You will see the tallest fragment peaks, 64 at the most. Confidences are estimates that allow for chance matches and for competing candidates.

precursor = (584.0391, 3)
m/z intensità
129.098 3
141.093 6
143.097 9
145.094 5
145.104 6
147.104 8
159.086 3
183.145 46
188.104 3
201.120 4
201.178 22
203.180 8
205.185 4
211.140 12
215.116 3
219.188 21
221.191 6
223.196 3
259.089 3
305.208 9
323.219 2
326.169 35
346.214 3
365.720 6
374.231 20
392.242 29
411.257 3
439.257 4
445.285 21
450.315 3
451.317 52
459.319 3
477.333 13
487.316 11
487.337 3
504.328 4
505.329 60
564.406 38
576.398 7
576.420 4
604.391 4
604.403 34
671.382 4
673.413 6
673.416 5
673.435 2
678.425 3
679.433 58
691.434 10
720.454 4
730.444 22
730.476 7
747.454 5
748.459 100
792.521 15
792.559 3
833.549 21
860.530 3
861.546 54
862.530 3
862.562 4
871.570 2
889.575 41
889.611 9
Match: (itraq8)-SLVSGLPIDLK(itraq8) (prob. 99%)
Mass error: +5.3 ppm
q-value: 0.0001
Matched peaks: b5 at 748.459; b2 at 505.329; y3 at 679.433; b6 at 861.546; y1 at 451.317; y5 at 889.575; y2 at 564.406; b3 at 604.403; b1 at 392.242; b5-H2O at 730.444; y5²⁺ at 445.285; a6 at 833.549; y4 at 792.521; a2 at 477.333; b2-H2O at 487.316; b4 at 691.434; a3 at 576.398; b4-H2O at 673.416; internal-LPID at 439.257; y5-H2O at 871.570

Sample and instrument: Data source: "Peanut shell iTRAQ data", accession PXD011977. Sampled organism(s): Arachis hypogaea. Conditions of this sample: run type: fraction series; material: shell; extract: high-pH reversed-phase peptide fraction; itraq channels: mixed treatment conditions. Peptides were generated by digestion with trypsin. The mass spectrometer used for acquisition was TripleTOF 5600.